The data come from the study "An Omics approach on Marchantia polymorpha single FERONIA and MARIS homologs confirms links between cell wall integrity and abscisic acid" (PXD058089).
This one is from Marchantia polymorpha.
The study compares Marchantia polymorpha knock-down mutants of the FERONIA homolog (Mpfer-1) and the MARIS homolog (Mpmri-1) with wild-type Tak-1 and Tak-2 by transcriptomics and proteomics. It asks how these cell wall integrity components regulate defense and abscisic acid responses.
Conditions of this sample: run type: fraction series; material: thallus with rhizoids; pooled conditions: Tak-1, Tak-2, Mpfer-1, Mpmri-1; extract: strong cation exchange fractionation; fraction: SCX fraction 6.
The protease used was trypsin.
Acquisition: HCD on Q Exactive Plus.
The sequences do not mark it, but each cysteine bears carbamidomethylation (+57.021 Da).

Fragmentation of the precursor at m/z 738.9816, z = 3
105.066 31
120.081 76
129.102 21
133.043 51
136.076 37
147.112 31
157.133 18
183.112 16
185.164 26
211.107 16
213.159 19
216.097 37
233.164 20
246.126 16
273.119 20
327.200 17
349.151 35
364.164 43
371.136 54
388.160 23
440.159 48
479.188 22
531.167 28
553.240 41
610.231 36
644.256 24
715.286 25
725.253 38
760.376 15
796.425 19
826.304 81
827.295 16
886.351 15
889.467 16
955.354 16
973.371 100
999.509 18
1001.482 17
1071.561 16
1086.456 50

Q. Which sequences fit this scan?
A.
1. [Gln->pyro-Glu]-QVCCIANGGSVLFTDMDGCK | firm, 99%

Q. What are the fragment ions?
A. immonium F (120.081) | y1-H2O (129.102) | immonium C(cam) (133.043) | y1 (147.112) | a2 (183.112) | int(VL-CO) (185.164) | b2 (211.107) | int(VL) (213.159) | y3 (364.164) | b3 (371.136) | y4 (479.188) | b4 (531.167) | y5 (610.231) | b5 (644.256) | b6 (715.286) | y6 (725.253) | y7 (826.304) | b8 (886.351) | y8-H2O (955.354) | y8 (973.371) | y9 (1086.456)

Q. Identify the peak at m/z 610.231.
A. Ion: y5. m/z: 610.231. Corresponds to the last 5 residues (MDGCK), charge 1+.

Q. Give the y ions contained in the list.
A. y1, y3, y4, y5, y6, y7, y8 and y9.

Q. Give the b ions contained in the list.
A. b2, b3, b4, b5, b6 and b8.

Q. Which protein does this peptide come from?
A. Uncharacterized protein (AXG93_2193s1040, A0A176VRI4), residues 52 to 71.